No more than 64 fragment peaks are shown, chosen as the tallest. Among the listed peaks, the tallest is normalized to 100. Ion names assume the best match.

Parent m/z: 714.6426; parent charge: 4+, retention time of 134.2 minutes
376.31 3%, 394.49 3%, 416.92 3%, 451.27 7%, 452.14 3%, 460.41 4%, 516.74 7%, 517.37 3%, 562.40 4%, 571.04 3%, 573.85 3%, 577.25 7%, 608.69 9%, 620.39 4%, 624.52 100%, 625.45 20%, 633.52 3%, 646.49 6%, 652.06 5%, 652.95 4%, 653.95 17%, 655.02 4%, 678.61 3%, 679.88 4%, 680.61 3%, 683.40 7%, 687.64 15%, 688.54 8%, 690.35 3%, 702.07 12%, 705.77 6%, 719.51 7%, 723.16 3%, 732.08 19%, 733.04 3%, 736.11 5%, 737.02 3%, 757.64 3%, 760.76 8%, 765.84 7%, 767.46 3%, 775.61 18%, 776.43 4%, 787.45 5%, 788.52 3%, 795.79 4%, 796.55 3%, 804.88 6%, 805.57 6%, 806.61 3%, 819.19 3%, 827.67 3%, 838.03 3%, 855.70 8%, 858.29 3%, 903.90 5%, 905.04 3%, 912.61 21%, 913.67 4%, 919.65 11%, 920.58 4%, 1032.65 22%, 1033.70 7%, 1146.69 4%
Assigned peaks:
m/z 376.31: y1
m/z 620.39: b3
m/z 624.52: y10(2+)
m/z 653.95: b9(2+)
m/z 719.51: b4
m/z 732.08: y12(2+) or b11-H2O(2+)
m/z 775.61: y13(2+)
m/z 827.67: y6
m/z 855.70: y14(2+)
m/z 912.61: y15(2+)
m/z 919.65: b6
m/z 920.58: b6 iso1
m/z 1032.65: b7
m/z 1033.70: b7 iso1
ID: (tmt)-NEFVSLINC(cam)SSQPPLISHGIGK(tmt) (0.99)
Backbone bonds with an ion: 9 of 21 | Species: Homo sapiens | Observed mass: 2854.541 Da | Residues whose order the peaks leave open: N1-F3, S5-L6, S10-Q12, P13-I16, S17-G21

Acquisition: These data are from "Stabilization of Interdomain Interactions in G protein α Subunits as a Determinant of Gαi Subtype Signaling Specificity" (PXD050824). The sample originates from Homo sapiens. Digestion was done with trypsin. Data were collected with CID fragmentation on Orbitrap Fusion. Fragment tolerance: 0.5 m/z.